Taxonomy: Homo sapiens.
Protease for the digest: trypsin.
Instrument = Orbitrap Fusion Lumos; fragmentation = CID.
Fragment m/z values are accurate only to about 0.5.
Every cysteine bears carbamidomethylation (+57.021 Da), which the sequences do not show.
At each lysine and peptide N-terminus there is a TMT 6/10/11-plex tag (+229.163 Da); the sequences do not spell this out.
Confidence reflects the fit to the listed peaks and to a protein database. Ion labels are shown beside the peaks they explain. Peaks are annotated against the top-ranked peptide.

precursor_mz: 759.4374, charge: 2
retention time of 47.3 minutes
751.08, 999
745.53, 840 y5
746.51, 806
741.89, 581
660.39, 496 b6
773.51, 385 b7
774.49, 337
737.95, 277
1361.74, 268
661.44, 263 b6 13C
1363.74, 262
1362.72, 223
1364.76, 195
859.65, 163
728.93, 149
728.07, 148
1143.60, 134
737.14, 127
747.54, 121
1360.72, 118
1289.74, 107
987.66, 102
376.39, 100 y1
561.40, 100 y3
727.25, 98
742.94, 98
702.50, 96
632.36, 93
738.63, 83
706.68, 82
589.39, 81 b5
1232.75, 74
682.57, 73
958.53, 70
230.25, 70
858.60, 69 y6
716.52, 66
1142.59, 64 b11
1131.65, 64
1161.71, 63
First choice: GTGSGALPSGQK (good, 90%)
Modifications: only the fixed ones
Error: -0.8 ppm
Share of listed intensity explained: 28%
Bonds covered: 5 of 11
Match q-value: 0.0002
Protein match: Neugrin (NGRN, Q9NPE2)
Protein positions: 246-257
Organism: Homo sapiens